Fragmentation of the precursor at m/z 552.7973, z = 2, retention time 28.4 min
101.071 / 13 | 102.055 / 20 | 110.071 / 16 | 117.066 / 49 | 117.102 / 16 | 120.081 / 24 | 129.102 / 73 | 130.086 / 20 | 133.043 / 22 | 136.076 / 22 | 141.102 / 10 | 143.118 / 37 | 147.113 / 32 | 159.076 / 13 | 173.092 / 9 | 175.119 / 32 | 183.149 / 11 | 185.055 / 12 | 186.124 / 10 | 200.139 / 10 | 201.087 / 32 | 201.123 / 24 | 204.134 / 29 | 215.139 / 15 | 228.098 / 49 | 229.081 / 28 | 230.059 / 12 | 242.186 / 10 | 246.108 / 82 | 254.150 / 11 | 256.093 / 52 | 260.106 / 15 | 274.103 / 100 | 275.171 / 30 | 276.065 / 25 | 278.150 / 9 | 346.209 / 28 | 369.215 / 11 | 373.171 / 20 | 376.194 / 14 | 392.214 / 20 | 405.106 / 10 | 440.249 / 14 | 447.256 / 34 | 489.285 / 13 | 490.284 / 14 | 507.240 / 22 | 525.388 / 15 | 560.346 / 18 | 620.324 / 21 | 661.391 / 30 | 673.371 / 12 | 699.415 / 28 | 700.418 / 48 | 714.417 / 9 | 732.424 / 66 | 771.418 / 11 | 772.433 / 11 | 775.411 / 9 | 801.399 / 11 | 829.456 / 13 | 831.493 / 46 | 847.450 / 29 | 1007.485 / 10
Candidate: (+57.02)-SEVATLTAAGK (tentative); SE(+57.02)VATLTAAGK (doubtful)
Same sequence; the site is what is uncertain.
Measured neutral mass: 1103.580 Da
Peak labels (top candidate):
- 274.103: b2
- 246.108: a2
- 129.102: y1-H2O
- 732.424: y8
- 256.093: b2-H2O
- 117.066: a1
- 831.493: y9
- 447.256: y5
- 147.113: y1
- 275.171: y3
- 661.391: y7
- 204.134: y2
- 346.209: y4
- 373.171: b3
- 102.055: E immonium
- 130.086: y1-NH3
- 560.346: y6
- 215.139: internal TL
- 186.124: y2-H2O
- 173.092: internal AT
- 714.417: y8-H2O

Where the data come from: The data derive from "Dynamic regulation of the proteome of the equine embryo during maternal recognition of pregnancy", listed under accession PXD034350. Source organism: Equus caballus. Sample conditions: material: embryo (conceptus). Protease used: trypsin. Acquired on Q Exactive HF with HCD.